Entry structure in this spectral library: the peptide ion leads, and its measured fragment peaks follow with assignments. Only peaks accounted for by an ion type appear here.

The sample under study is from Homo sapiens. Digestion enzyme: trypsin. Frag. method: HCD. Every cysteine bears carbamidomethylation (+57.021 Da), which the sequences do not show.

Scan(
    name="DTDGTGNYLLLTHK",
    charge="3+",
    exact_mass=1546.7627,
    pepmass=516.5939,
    peak_mz=[110.071, 129.102, 130.086, 136.075, 147.112, 159.076, 173.055, 189.086, 199.071, 217.081, 239.113, 256.091, 266.160, 273.118, 274.102, 284.171, 314.096, 335.134, 352.196, 367.207, 385.218, 465.281, 480.292, 498.302, 529.802, 580.324, 593.375, 599.831, 600.329, 608.836, 611.386, 643.229, 657.346, 666.349, 724.469, 824.300, 887.532, 1001.574, 1041.574, 1058.595],
    intensity=[13, 7, 6, 37, 10, 7, 6, 100, 40, 41, 19, 6, 19, 5, 7, 37, 12, 9, 6, 7, 51, 5, 9, 56, 16, 8, 10, 6, 7, 15, 89, 8, 10, 12, 57, 5, 26, 10, 5, 20],
    ann=["immonium H", "y1-H2O", "y1-NH3", "immonium Y", "y1", "internal-GT", "internal-DG", "a2", "b2-H2O", "b2", "internal-TH", "internal-TDG-H2O", "y2-H2O", "internal-TGN", "internal-TDG", "y2", "b3-H2O", "internal-GNY", "internal-LTH", "y3-H2O", "y3", "internal-LLTH", "y4-H2O", "y4", "y9++", "y10++", "y5-H2O", "y11-H2O++", "y11-H2O++ iso1", "y11++", "y5", "b7-H2O", "y12-H2O++", "y12++", "y6", "b8", "y7", "y8", "y9-NH3", "y9"]
)
ID confidence: confident, 99%

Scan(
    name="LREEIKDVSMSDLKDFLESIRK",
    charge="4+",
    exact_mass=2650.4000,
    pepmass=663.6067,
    peak_mz=[120.081, 129.102, 442.747, 443.248, 492.280, 503.331, 504.279, 528.279, 624.869, 641.364, 702.346, 725.900, 745.457, 769.452, 791.416, 834.939, 884.484, 892.527, 941.984, 942.479, 1007.559],
    intensity=[83, 100, 12, 27, 26, 36, 29, 79, 36, 78, 26, 46, 28, 37, 24, 60, 25, 28, 13, 28, 28],
    ann=["immonium F", "y1-H2O", "b7++", "internal-LESI", "b8++", "y4", "y8++", "b4", "y10++", "b5", "b12++", "y12++", "y6", "b6", "y13++", "y14++", "b7", "y7", "y16++", "y16++ iso1", "y8"]
)
ID confidence: confident, 99%

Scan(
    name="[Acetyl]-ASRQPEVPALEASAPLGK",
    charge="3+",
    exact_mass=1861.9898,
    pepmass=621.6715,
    peak_mz=[102.056, 129.103, 130.087, 147.114, 187.109, 204.135, 282.182, 405.709, 411.226, 414.273, 482.260, 485.245, 485.310, 527.301, 572.345, 643.381, 711.345, 772.421, 782.415, 810.413, 885.513, 950.510, 956.534, 978.506, 1053.606],
    intensity=[4, 18, 10, 25, 25, 13, 12, 4, 16, 48, 5, 15, 12, 32, 13, 36, 62, 32, 18, 100, 20, 5, 11, 30, 20],
    ann=["immonium E", "y1-H2O", "y1-NH3", "y1", "y2-NH3", "y2", "internal-PAL", "b7++", "internal-PALE", "y4", "internal-PALEA", "b4", "y5", "y11++", "y6", "y7", "b6", "y8", "a7", "b7", "y9", "a9", "y10", "b9", "y11"]
)
ID confidence: confident, 99%